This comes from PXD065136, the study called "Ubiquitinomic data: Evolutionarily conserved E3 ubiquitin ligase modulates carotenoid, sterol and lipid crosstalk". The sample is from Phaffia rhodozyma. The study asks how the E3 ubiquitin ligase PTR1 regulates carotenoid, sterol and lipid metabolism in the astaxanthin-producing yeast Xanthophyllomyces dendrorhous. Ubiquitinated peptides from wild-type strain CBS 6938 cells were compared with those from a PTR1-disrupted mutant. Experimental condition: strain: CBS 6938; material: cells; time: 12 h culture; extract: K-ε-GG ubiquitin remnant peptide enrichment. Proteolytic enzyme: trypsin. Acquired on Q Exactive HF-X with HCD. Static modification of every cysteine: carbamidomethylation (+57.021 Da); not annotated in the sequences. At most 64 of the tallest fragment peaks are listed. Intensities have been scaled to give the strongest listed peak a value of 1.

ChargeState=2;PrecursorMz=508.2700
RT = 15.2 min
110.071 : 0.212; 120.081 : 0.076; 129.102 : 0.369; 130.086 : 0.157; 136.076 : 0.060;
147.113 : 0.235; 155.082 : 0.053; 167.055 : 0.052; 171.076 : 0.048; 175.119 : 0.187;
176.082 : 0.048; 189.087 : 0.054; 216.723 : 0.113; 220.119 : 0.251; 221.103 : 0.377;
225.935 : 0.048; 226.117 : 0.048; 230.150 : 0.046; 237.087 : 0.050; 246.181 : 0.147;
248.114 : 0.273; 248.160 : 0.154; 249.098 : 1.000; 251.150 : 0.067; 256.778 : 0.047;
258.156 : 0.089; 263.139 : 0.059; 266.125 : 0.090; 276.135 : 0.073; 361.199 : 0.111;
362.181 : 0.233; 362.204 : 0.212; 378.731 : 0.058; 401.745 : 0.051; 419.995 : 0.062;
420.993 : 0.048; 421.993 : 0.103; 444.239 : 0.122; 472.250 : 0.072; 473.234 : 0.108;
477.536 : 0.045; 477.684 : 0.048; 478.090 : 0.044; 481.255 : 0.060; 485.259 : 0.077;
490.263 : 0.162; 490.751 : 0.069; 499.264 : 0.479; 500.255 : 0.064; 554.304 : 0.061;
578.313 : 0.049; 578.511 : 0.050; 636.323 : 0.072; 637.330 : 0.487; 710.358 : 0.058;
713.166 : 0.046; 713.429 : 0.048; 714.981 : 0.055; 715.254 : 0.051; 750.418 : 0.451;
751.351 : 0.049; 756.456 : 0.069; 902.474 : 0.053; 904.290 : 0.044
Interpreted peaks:
147.113: y1 +K
248.160: y2 +T
362.204: y3 +N
490.263: y4 +Q
637.330: y5 +F
750.418: y6 +L
444.239: y7²⁺ +H
266.125: b2 +QH
129.102: y1-H2O
130.086: y1-NH3
230.150: y2-H2O
472.250: y4-H2O
473.234: y4-NH3
248.114: b2-H2O
249.098: b2-NH3
361.199: b3-H2O
362.181: b3-NH3
636.323: b5-H2O
751.351: b6-NH3
499.264: prec-H2O²⁺
251.150: int. HL
276.135: int. FQ
110.071: Imm-H
120.081: Imm-F
Leading candidate: QHLFQNTK
ID confidence: firm
Calculated monoisotopic mass: 1014.5247 Da; Matched intensity: 64%; Backbone bonds with an ion: 7 of 7; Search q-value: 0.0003; From protein: 40s ribosomal protein s11 (A0A0F7SWC9); Residues: 113-120; Precursor neutral mass: 1014.525 Da